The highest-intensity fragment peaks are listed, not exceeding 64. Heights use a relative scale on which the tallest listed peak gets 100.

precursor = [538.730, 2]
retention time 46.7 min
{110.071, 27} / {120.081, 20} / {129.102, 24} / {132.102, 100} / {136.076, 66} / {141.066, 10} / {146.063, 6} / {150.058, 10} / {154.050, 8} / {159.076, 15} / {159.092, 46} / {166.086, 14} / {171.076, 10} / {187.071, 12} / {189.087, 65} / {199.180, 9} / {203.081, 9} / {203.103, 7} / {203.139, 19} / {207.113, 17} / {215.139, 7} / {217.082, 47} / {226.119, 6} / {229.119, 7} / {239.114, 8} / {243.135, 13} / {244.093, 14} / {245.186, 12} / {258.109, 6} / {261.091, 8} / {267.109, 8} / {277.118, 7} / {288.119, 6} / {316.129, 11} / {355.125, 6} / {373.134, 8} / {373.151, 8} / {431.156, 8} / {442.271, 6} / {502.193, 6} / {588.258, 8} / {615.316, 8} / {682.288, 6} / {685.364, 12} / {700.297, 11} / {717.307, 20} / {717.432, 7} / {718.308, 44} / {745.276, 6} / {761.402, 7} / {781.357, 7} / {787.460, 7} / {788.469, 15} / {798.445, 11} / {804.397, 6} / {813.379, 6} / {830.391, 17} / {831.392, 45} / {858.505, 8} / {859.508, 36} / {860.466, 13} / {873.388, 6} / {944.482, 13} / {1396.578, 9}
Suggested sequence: GEWEDQEAL [99%]
PTMs: none; Monoisotopic mass: 1075.4458 Da; Intensity explained: 23%; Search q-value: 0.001; Protein: Bcl-2-associated transcription factor 1 (BCLAF1, Q9NYF8); Location: 373-381; Species: Homo sapiens; Residues the ladder does not order: G1-E2, D5-Q6
What each peak is: y1 132.102, immonium W 159.092, y2 203.139, a2 159.076, b2 187.071, b3 373.151, internal EDQ 373.134, internal WED 431.156, b4 502.193, internal EDQ-H2O 355.125, b6 745.276

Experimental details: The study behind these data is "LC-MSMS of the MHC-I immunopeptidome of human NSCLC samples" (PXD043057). The biological material was derived from Homo sapiens. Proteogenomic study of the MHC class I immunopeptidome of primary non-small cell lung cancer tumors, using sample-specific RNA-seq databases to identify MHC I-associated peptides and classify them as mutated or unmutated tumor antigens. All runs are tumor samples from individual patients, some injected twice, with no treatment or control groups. The sample: material: lung tumor tissue; clinical group: non-small cell lung carcinoma; extract: MHC class I immunoprecipitation (W6/32), eluted peptides. There was no protease digestion in this experiment. Which instrument? orbitrap.